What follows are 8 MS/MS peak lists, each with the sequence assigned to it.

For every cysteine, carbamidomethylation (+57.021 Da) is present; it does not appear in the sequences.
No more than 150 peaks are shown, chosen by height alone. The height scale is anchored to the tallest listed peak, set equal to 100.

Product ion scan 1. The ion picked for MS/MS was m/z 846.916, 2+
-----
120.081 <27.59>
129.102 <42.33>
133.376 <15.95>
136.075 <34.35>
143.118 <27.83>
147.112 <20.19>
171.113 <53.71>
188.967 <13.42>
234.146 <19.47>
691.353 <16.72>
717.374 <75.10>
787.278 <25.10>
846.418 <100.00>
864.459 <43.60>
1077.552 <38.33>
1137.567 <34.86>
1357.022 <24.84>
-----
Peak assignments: 717.374 y7 | 171.113 b2 | 129.102 y1-18 | 1077.552 y11 | 143.118 a2 | 120.081 imm. F | 147.112 y1 | 234.146 y2
Best candidate: AVVEGCGGVFPASIDSK - 90%
Elemental formula: C73H117N19O25S
Explained intensity: 50%
Residues the ladder does not order: A1-V2, V3-C6, G7-F10, P11-D15

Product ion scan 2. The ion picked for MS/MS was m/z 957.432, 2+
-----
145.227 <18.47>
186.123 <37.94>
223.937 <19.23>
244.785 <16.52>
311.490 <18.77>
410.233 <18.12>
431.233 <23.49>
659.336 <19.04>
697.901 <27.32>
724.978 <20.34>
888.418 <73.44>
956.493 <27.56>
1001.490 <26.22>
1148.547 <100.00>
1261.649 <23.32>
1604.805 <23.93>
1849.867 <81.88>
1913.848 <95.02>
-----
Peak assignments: 1148.547 y11 | 1913.848 precursor | 888.418 y9 | 186.123 b2 | 1001.490 y10 | 431.233 y5 | 1261.649 y12 | 659.336 y7
Best candidate: GKM[+15.9949]CCLFINDLDAGAGR - 90%
Elemental formula: C78H128N24O26S3
Explained intensity: 59%
Residues the ladder does not order: G1-K2, M3-C5, N9-D10, L11-D12, A13-R17

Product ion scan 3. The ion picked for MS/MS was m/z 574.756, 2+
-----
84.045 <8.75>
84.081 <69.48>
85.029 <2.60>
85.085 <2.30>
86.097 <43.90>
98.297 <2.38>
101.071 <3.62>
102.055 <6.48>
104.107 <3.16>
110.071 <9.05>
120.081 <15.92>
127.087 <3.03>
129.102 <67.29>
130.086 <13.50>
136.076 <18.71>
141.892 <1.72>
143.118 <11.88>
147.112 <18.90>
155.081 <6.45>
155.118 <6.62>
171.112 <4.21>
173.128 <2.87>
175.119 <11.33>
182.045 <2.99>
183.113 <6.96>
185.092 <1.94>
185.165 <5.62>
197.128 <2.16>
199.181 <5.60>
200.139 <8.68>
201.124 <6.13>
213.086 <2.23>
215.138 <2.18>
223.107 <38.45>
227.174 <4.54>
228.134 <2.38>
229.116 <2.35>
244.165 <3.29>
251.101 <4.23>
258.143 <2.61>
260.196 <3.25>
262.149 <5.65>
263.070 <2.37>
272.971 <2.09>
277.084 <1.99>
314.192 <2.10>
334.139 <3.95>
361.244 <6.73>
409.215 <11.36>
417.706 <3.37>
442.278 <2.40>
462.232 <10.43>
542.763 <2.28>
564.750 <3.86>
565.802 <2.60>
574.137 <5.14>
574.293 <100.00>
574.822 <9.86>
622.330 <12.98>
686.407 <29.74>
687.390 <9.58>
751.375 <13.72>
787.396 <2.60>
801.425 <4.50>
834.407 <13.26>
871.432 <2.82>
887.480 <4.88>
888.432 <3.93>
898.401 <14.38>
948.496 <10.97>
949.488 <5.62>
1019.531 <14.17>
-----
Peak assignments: 223.107 a2 | 136.076 imm. Y | 120.081 imm. F | 898.401 y7 | 751.375 y6 | 834.407 y7-64 | 622.330 y5 | 409.215 y3 | 175.119 y1 | 84.045 imm. E-18 | 102.055 imm. E | 262.149 y2 | 251.101 b2 | 334.139 b3-64
Best candidate: SYM[+15.9949]ENVFSR - 99%
Elemental formula: C49H73N13O17S
Explained intensity: 24%
Residues the ladder does not order: S1-Y2, N5-V6

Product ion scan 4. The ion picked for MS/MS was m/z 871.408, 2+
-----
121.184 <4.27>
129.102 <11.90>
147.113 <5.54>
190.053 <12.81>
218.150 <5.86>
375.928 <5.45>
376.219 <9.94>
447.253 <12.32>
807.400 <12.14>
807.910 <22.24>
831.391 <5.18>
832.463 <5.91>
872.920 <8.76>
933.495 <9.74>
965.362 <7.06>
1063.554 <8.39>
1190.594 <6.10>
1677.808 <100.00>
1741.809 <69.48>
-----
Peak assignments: 1741.809 precursor | 190.053 b1 | 447.253 y5 | 129.102 y1-18 | 376.219 y4 | 933.495 y10 | 218.150 y2 | 147.113 y1
Best candidate: [+42.0106]-M[+15.9949]QSM[+15.9949]KETASNIAASAK - 90%
Elemental formula: C69H120N20O28S2
Explained intensity: 43%
Residues the ladder does not order: Q2-E6, T7-I11, A13-S14

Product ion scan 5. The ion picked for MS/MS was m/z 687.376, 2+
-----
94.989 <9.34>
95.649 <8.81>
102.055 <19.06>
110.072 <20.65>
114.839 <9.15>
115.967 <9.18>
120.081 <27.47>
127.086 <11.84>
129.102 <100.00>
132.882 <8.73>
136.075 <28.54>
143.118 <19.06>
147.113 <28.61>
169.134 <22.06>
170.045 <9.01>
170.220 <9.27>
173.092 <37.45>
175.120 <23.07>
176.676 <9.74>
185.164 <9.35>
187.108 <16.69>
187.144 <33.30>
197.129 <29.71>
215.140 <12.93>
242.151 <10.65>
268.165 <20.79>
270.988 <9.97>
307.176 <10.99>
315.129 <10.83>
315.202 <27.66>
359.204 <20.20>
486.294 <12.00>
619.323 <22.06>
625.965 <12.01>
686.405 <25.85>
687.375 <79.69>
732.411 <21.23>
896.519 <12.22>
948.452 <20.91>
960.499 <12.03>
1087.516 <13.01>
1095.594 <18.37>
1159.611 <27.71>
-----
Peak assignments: 687.375 precursor^2+ | 187.144 a2 | 197.129 b2-18 | 1159.611 y11 | 175.120 y1 | 619.323 y5 | 732.411 y6 | 268.165 b3-18 | 359.204 y3 | 215.140 b2 | 896.519 y8-64 | 315.129 internal AGAD
Best candidate: ITAGADILLM[+15.9949]PSR - 90%
Elemental formula: C59H104N16O19S
Explained intensity: 35%
Residues the ladder does not order: I1-T2, A3-I7, L9-M10, P11-S12

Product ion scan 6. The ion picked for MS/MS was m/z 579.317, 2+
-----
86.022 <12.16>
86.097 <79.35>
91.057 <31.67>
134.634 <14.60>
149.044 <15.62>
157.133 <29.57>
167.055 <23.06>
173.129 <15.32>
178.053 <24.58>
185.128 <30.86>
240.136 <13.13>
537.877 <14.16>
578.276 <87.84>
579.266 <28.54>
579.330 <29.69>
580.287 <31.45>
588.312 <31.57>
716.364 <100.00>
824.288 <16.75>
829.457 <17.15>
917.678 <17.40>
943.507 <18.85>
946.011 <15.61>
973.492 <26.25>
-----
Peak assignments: 716.364 y8 | 86.097 imm. L/I | 588.312 y6 | 185.128 b2 | 157.133 a2 | 973.492 y11 | 829.457 b10
Best candidate: ALGSIGAGTTPGR - 90%
Elemental formula: C48H84N16O17
Explained intensity: 43%
Residues the ladder does not order: A1-L2, G3-I5, G6-A7, G8-T10, P11-R13

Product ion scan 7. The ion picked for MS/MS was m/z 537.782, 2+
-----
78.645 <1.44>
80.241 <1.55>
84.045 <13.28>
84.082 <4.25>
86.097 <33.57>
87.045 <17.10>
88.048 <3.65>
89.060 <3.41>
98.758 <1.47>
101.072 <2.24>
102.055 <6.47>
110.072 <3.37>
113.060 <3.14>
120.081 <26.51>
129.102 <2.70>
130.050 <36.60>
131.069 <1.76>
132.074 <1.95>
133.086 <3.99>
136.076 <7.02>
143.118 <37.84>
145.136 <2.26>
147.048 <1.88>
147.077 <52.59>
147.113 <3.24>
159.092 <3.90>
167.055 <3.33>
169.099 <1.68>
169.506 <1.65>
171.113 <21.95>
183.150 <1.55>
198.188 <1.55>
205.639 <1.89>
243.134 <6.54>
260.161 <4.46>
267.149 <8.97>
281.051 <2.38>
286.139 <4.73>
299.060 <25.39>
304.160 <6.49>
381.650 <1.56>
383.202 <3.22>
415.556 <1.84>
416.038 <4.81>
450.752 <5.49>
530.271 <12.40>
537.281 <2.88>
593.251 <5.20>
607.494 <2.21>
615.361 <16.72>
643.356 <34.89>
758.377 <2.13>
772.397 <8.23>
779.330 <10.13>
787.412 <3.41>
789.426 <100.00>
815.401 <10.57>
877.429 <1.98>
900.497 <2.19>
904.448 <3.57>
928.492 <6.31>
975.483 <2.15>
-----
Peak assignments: 789.426 y6 | 147.077 y1 | 143.118 a2 | 130.050 y1-17 | 643.356 internal PREFL | 86.097 imm. L/I | 120.081 imm. F | 171.113 b2 | 84.045 imm. E-18 | 530.271 internal PREF | 815.401 b7 | 772.397 y6-17 | 243.134 y2-17 | 102.055 imm. E | 928.492 b8 | 286.139 b3 | 260.161 y2 | 904.448 y7 | 787.412 a7 | 383.202 internal PRE | 101.072 imm. Q | 900.497 a8 | 975.483 y8
Best candidate: VADPREFLQ - 98%
Elemental formula: C48H75N13O15
Explained intensity: 71%
Residues the ladder does not order: P4-F7

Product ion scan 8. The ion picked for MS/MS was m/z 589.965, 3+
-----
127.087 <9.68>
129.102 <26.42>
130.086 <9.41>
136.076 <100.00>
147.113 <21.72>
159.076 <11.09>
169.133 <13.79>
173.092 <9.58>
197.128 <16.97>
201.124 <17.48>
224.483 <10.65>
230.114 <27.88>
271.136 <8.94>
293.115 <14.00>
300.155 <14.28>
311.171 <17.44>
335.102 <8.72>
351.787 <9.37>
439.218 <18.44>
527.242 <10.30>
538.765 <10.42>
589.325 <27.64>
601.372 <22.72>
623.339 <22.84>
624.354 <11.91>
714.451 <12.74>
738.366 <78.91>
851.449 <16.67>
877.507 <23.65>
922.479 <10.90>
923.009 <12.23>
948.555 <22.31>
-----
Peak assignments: 136.076 imm. Y | 738.366 y6 | 129.102 a2 | 623.339 y5 | 147.113 y1 | 439.218 y3 | 311.171 internal PVN | 197.128 internal PV | 851.449 y7 | 300.155 internal DAL | 293.115 internal YE | 169.133 internal PV-28 | 922.479 y8 | 527.242 internal PVNTD | 130.086 y1-17
Best candidate: VGYPVNTDALDALYEK - 90%
Elemental formula: C80H122N18O27
Explained intensity: 60%
Residues the ladder does not order: V1-D8, A12-L13, Y14-E15

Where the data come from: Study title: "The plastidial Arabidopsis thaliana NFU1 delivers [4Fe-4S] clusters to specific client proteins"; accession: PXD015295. The sample comes from Arabidopsis thaliana. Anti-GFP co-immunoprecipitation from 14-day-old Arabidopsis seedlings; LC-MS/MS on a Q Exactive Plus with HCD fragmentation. The proteins underwent trypsin digestion. Fragment peaks have been charge-reduced to 1+ wherever their charge could be determined.